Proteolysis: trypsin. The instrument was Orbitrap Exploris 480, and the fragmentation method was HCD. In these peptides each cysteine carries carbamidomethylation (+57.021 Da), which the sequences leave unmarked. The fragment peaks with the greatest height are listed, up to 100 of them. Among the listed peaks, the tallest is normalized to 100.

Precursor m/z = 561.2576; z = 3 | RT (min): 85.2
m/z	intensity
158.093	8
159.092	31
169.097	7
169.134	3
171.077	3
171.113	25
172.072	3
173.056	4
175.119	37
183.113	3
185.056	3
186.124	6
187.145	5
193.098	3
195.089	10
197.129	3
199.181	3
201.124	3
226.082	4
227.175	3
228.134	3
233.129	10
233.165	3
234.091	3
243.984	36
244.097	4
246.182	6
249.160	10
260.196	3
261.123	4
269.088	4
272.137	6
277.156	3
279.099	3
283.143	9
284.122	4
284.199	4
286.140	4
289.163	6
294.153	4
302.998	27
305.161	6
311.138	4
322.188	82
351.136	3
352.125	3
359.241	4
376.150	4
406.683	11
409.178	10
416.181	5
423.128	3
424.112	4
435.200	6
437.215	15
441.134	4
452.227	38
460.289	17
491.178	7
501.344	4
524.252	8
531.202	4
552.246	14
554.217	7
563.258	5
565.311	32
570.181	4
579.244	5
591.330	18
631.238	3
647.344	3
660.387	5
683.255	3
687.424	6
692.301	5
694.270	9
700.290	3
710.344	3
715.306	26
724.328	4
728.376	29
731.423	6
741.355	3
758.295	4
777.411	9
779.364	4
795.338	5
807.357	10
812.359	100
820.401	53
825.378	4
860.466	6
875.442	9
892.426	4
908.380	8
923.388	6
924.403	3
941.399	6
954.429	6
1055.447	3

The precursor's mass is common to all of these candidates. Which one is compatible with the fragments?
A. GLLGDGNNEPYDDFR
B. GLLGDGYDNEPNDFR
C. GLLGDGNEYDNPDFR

Option: A; peptide: GLLGDGNNEPYDDFR. Matched b and y ion counts: 12 for A, 5 for B and 6 for C.

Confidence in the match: fairly high
Labelled peaks: 812.359 y6 | 322.188 y2 | 175.119 y1 | 715.306 y5 | 171.113 b2 | 437.215 y3 | 552.246 y4 | 406.683 y6^2+ | 158.093 y1-NH3 | 491.178 int. PYDD | 305.161 y2-NH3 | 941.399 y7 | 923.388 y7-H2O | 795.338 y6-NH3 | 376.150 int. PYD | 724.328 b8-NH3 | 284.199 b3 | 286.140 int. LGD | 741.355 b8 | 1055.447 y8